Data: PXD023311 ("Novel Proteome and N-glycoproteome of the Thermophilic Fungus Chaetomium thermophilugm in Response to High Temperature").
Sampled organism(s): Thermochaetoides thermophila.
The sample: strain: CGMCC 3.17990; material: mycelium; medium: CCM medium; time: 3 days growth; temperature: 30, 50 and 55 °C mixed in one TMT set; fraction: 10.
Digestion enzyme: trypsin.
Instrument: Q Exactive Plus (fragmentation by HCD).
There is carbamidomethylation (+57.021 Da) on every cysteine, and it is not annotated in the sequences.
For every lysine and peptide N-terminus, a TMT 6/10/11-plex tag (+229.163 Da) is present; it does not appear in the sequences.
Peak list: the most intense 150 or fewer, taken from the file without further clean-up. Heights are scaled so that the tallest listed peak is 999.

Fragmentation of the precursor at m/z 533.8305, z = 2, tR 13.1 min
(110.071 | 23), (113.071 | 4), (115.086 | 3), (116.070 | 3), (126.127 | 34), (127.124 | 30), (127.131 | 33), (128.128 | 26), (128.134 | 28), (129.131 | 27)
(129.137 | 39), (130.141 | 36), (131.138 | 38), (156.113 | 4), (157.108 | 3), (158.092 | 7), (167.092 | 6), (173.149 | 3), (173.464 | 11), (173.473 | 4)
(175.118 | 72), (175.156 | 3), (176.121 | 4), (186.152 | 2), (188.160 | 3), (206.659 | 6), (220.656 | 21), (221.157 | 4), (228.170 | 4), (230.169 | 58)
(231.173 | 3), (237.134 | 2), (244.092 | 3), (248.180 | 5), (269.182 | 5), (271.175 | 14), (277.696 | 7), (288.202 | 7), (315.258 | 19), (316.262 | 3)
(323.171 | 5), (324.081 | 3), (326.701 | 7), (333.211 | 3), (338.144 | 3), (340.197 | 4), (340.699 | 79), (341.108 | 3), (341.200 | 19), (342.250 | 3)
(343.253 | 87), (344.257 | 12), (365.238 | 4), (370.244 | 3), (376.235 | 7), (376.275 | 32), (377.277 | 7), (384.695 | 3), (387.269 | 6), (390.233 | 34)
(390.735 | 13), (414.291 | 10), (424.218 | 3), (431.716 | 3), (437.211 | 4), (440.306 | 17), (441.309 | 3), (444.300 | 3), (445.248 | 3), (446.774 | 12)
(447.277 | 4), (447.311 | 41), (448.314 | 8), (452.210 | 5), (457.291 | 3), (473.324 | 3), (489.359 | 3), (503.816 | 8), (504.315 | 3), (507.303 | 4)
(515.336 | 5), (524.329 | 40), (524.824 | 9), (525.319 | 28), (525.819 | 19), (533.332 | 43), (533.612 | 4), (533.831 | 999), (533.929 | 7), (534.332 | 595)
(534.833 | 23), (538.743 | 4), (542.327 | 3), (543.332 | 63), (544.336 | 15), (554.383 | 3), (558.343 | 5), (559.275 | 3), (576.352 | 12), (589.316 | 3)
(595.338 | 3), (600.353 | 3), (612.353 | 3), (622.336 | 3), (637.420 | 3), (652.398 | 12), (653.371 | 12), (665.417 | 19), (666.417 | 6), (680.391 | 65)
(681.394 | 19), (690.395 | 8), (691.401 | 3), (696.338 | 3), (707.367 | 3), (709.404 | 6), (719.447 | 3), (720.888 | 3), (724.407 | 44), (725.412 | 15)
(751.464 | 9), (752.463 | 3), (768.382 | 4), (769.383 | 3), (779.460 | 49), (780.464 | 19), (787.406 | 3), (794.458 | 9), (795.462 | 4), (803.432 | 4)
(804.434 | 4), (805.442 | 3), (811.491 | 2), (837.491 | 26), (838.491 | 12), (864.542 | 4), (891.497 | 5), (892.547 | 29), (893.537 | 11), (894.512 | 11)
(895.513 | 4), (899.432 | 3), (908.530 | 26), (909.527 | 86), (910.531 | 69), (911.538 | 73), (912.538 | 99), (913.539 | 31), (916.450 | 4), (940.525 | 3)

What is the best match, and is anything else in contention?
LAEHVLR, probability 98%

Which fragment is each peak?
175.118: y1 +R | 288.202: y2 +L | 387.269: y3 +V | 524.329: y4 +H | 653.371: y5 +E | 724.407: y6 +A | 343.253: b1 +L | 414.291: b2 +A | 543.332: b3 +E | 680.391: b4 +H | 340.699: b4 2+ | 779.460: b5 +V | 390.233: b5 2+ | 892.547: b6 +L | 446.774: b6 2+ | 157.108: y1-H2O | 158.092: y1-NH3 | 271.175: y2-NH3 | 370.244: y3-NH3 | 507.303: y4-NH3 | 315.258: a1 | 515.336: a3 | 652.398: a4 | 751.464: a5 | 864.542: a6 | 525.319: prec-NH3 2+ | 533.831: prec 2+ | 237.134: HV internal | 338.144: AEH internal | 437.211: AEHV internal | 110.071: imm(H) | 230.169: whole tag | 126.127: tag reporter | 127.124: tag reporter | 127.131: tag reporter | 128.128: tag reporter | 128.134: tag reporter | 129.131: tag reporter | 129.137: tag reporter | 130.141: tag reporter | 131.138: tag reporter | 176.121: y1 isotope | 231.173: whole tag isotope | 316.262: a1 isotope | 341.200: b4 2+ isotope | 344.257: b1 isotope | 390.735: b5 2+ isotope | 447.277: b6 2+ isotope | 525.819: prec-NH3 2+ isotope | 534.332: prec 2+ isotope | 534.833: prec 2+ 2nd isotope | 544.336: b3 isotope | 681.394: b4 isotope | 725.412: y6 isotope | 752.463: a5 isotope | 780.464: b5 isotope
Likely interfering peptide: LPPQENNEAK (3+), giving 376.275: y1 | 440.306: b2 | 447.311: y2 | 576.352: y3 | 665.417: b4 | 690.395: y4 | 794.458: b5 | 804.434: y5